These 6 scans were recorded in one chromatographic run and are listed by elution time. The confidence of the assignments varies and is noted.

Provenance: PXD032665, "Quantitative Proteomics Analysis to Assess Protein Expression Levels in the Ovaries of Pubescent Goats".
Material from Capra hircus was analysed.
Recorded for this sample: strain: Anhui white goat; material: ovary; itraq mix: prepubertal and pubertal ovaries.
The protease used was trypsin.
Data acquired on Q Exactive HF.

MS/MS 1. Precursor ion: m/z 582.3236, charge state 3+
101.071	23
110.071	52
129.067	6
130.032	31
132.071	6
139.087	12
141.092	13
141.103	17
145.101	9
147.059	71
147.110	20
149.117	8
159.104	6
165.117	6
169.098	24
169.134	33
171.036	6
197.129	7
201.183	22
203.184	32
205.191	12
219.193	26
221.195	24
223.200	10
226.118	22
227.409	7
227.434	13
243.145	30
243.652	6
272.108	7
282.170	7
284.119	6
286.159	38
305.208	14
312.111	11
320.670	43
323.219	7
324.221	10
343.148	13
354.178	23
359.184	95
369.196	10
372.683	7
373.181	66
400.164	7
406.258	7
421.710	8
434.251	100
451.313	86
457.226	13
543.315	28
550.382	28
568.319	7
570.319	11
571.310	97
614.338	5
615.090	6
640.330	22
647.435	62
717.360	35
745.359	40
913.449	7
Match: (itraq8)-EHC(pam)PAGQPVK(itraq8), high
Mass error: -3.5 ppm; Protein's organism: Capra hircus; Observed mass: 1743.949 Da
Fragment ions:
101.071: imm(Q)
110.071: imm(H)
129.067: internal-AG
141.103: internal-PA-CO
169.098: internal-PA
169.134: internal-PV-CO
197.129: internal-PV
226.118: internal-QP
286.159: b2++
305.208: tag ion
312.111: internal-HC(pam)
324.221: y3++
373.181: b3++
400.164: internal-C(pam)PAG
406.258: a1
421.710: b4++
434.251: b1
451.313: y1
457.226: b5++
543.315: a2
550.382: y2
571.310: b2
647.435: y3
717.360: a3
745.359: b3
913.449: b5

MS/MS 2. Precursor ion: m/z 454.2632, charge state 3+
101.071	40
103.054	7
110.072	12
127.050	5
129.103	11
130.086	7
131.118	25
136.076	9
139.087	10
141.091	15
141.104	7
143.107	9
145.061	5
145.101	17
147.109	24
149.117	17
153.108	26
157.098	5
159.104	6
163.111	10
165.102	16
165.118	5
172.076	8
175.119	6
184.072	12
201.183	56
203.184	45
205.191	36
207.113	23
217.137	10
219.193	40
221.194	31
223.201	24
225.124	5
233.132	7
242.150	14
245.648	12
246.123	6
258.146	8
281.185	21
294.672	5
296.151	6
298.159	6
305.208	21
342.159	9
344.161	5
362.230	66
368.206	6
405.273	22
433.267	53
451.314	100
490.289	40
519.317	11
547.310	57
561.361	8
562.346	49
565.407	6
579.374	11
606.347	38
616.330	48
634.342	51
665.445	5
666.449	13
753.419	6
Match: (itraq8)-GAGGSFQK(itraq8) as its M+1 isotope, very high
Protein's organism: Capra hircus; Observed mass: 1359.768 Da (M+1 peak)
Fragment ions:
101.071: imm(Q)
305.208: tag ion
362.230: b1
405.273: a2
433.267: b2
451.314: y1
490.289: b3
519.317: a4
547.310: b4
561.361: y2-H2O
562.346: y2-NH3
579.374: y2
606.347: a5
616.330: b5-H2O
634.342: b5

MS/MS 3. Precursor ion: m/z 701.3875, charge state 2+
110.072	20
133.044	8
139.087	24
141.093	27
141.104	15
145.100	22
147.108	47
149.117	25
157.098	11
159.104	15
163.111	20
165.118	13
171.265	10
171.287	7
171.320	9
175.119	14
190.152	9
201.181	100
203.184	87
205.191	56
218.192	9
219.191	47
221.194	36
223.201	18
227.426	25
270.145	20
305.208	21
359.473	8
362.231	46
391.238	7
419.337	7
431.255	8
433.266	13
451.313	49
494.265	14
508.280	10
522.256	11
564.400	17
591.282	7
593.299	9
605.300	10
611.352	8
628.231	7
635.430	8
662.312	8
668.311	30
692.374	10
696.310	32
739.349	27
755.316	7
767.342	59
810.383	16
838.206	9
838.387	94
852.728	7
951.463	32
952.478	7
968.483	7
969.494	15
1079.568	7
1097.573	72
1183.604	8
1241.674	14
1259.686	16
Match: (itraq8)-GC(cam)C(pam)AALK(itraq8), moderate
Observed mass: 1400.760 Da
Fragment ions:
305.208: tag ion
362.231: b1
451.313: y1
494.265: a2
522.256: b2
564.400: y2
635.430: y3
668.311: a3
692.374: p-H2O++
696.310: b3
739.349: a4
767.342: b4
810.383: a5
838.387: b5
951.463: b6

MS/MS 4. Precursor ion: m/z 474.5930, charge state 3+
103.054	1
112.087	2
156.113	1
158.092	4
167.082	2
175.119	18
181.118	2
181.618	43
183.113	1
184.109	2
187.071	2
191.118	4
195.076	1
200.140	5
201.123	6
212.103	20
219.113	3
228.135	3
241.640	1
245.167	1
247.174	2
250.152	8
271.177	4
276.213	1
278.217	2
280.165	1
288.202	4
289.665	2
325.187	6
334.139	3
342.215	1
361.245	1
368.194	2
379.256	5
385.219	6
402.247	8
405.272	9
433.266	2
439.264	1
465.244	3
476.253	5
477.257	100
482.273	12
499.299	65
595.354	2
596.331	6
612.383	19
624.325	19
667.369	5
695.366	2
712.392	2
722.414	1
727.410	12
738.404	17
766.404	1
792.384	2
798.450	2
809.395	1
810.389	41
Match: (itraq8)-D(cam)FADIPNLR, high
Mass error: -3.2 ppm; Observed mass: 1420.757 Da
Fragment ions:
112.087: imm(R-NH3)
158.092: y1-NH3
175.119: y1
184.109: internal-PN-CO
187.071: internal-AD
191.118: internal-FA-CO
200.140: internal-NL-CO
212.103: internal-PN
219.113: internal-FA
228.135: internal-NL
241.640: y4-NH3++
250.152: y4++
271.177: y2-NH3
288.202: y2
325.187: internal-IPN
334.139: internal-FAD
385.219: y3-NH3
402.247: y3
477.257: b1
482.273: y4-NH3
499.299: y4
595.354: y5-NH3
596.331: a2
612.383: y5
624.325: b2
667.369: a3
695.366: b3
727.410: y6
792.384: b4-H2O
798.450: y7
810.389: b4

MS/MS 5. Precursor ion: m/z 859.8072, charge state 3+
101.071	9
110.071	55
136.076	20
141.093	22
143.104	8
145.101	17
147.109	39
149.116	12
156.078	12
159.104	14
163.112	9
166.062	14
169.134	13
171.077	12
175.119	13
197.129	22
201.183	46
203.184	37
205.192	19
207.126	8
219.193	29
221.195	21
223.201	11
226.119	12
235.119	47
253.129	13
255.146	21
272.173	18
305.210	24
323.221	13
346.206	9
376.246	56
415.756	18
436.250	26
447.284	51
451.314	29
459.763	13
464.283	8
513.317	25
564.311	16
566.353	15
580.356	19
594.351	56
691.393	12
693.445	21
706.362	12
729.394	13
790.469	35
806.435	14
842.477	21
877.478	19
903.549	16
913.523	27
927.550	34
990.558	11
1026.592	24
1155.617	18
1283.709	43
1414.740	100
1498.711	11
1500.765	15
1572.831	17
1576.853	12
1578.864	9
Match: (itraq8)-AAFPVISTEDNSLPHLEK(itraq8) as its M+1 isotope, high; alternatively (itraq8)-AAFPVISTEDN(deam)SLPHLEK(itraq8), very low
Observed mass: 2576.400 Da (M+1 peak)
Fragment ions for the first candidate:
110.071: imm(H)
305.210: tag ion
376.246: b1
415.756: y4++
447.284: b2
451.314: y1
464.283: y5++
566.353: a3
580.356: y2
594.351: b3
691.393: b4
693.445: y3
790.469: b5
903.549: b6
927.550: y5

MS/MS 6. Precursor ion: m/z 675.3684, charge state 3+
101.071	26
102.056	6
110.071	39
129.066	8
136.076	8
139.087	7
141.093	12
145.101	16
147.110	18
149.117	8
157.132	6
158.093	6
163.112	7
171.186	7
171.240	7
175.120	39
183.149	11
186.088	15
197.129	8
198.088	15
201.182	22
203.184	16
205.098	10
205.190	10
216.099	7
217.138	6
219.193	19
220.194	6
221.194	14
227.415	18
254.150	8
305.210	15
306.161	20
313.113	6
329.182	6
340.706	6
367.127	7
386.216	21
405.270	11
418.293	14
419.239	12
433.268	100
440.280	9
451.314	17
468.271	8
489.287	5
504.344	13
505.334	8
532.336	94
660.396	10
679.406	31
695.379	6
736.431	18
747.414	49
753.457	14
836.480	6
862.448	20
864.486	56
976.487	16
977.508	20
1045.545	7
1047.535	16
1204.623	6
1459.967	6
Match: (itraq8)-QVFGQLANN(deam)SQLIMR, very high
Mass error: +0.3 ppm; Observed mass: 2023.083 Da
Fragment ions:
101.071: imm(Q)
158.093: y1-NH3
175.120: y1
186.088: internal-GQ
198.088: internal-SQ-H2O
205.098: internal-FG
216.099: internal-SQ
305.210: tag ion
306.161: y2
329.182: internal-SQL
405.270: a1
419.239: y3
433.268: b1
504.344: a2
532.336: b2
660.396: y5
679.406: b3
736.431: b4
747.414: y6
862.448: y7
864.486: b5
976.487: y8
1047.535: y9